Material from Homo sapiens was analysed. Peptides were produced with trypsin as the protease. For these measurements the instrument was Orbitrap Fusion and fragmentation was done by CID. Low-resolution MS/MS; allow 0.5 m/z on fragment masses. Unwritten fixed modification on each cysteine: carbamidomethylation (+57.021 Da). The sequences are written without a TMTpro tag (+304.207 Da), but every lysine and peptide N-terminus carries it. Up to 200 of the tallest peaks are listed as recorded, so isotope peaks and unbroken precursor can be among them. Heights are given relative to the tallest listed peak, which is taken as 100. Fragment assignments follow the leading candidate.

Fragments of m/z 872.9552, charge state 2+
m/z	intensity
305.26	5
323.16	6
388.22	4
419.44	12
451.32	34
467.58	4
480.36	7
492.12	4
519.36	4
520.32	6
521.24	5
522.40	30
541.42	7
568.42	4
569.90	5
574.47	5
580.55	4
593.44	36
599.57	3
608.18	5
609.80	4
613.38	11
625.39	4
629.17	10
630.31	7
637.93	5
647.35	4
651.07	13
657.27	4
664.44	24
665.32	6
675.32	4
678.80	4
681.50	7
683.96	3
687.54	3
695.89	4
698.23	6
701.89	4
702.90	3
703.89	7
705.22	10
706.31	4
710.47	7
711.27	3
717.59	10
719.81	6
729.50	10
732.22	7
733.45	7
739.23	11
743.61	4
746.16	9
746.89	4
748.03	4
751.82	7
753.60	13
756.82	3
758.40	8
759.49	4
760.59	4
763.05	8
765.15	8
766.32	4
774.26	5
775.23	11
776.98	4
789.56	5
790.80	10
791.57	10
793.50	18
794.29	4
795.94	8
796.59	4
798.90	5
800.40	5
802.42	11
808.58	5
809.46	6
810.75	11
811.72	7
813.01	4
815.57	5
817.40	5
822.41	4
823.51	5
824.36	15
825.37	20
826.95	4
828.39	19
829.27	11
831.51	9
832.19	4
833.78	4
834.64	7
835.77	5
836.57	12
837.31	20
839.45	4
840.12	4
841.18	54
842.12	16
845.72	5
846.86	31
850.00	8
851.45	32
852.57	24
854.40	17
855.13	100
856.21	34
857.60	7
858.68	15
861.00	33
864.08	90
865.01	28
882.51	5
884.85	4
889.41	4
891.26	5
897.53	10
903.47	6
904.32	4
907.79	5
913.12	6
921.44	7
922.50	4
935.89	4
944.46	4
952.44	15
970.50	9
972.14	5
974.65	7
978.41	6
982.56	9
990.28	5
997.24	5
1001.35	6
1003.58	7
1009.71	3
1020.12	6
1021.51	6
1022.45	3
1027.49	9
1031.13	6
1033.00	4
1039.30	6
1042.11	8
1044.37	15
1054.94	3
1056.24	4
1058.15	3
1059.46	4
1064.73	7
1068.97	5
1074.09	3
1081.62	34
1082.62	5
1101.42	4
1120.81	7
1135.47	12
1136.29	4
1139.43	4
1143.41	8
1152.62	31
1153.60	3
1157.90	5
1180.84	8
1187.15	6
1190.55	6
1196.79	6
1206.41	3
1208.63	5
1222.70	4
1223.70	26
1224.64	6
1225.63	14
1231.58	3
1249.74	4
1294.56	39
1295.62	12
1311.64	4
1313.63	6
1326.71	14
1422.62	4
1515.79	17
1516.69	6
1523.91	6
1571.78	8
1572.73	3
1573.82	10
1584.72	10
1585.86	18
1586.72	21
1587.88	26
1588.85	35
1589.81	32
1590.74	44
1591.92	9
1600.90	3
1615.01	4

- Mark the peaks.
  y_1 = 451.32, y_2 = 522.40, y_3 = 593.44, y_5 = 793.50, y_7 = 1081.62, y_9 = 1225.63, y_9^2 = 613.38, y_10 = 1326.71, b_1 = 419.44, b_2 = 520.32, b_5 = 824.36, b_6 = 952.44, b_8 = 1152.62, b_9 = 1223.70, b_10 = 1294.56, y_9-17 = 1208.63, b_4-17 = 647.35, b_8-17 = 1135.47, b_4 or y_4 = 664.44, prec-18^2 = 864.08, y_7 iso1 = 1082.62, b_8-17 iso1 = 1136.29, b_8 iso1 = 1153.60, b_9 iso1 = 1224.64, b_10 iso1 = 1295.62

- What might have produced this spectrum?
  NTGSCQEAAAK (secure, 99%)